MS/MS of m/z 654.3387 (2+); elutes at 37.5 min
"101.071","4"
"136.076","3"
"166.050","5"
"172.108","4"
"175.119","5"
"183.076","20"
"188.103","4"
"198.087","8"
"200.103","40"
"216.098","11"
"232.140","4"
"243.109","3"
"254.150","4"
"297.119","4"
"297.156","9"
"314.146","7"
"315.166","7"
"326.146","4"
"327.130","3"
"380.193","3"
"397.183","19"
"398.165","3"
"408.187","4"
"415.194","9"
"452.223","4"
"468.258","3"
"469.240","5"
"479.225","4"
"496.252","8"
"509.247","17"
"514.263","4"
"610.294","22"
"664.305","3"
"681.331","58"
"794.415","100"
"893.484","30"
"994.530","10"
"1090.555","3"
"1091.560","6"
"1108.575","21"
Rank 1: AQNTVIATGGYGR [99%]
Mods: none | Theoretical neutral mass: 1306.6630 Da | Error: -0.1 ppm | Matched intensity: 92% | Observed mass: 1306.663 Da
Peak labels: y(8) (794.415); y(7) (681.331); b(2) (200.103); y(9) (893.484); y(6) (610.294); y(11) (1108.575); b(2)-NH3 (183.076); b(4)-H2O (397.183); y(5) (509.247); int. NT (216.098); y(10) (994.530); int. NTV-H2O (297.156); b(4) (415.194); b(5)-H2O (496.252); int. NT-H2O (198.087); b(3) (314.146); int. NTV (315.166); y(1) (175.119); imm. Q (101.071); b(5) (514.263); int. NT-CO (188.103); y(4) (452.223); b(3)-NH3 (297.119); a(2) (172.108); y(2) (232.140); int. QN (243.109); y(7)-NH3 (664.305); y(11)-H2O (1090.555); imm. Y (136.076); b(4)-NH3 (398.165)

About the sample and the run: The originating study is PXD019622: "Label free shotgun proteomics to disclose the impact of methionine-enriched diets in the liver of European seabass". In terms of species, the sample is from Dicentrarchus labrax. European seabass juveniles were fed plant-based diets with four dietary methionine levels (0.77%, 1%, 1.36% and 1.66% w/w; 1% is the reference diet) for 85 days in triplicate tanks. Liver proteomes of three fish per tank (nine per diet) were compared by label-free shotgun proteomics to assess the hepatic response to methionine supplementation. Sample details: material: liver; time: 85 days of feeding. Peptides were produced with trypsin as the protease. Instrument for these spectra: Q Exactive.